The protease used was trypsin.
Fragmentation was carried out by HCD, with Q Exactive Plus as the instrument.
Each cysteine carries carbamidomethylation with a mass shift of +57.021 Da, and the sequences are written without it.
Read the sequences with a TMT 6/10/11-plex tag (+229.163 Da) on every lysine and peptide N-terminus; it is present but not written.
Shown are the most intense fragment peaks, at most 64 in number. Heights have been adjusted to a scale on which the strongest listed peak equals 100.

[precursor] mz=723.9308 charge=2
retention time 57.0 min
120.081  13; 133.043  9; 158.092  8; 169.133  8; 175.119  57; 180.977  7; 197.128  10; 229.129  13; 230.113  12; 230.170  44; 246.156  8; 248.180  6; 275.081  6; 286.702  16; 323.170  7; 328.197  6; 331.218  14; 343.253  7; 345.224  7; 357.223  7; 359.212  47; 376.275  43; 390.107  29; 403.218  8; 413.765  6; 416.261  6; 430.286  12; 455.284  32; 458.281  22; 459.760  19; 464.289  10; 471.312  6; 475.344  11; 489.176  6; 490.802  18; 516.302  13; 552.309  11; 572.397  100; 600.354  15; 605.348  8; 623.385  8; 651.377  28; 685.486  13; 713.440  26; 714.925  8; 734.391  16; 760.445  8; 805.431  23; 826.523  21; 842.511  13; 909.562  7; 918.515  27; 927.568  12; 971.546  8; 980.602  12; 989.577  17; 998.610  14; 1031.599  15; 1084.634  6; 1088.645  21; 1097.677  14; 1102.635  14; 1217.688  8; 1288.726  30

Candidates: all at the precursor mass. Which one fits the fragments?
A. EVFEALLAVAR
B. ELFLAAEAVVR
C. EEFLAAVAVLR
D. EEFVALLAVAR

A (EVFEALLAVAR).

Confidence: 99%
Peak assignments:
ion	m/z
y1	175.119
b1	359.212
whole tag	230.170
b6	918.515
b5	805.431
b2	458.281
y10	1088.645
y9	989.577
b4	734.391
b7	1031.599
a1	331.218
b8	1102.635
imm. F	120.081
y2-NH3	229.129
y8	842.511
a2	430.286
y2	246.156
b3	605.348
y1-NH3	158.092
prec-H2O++	714.925
y3	345.224
y4	416.261
y3-NH3	328.197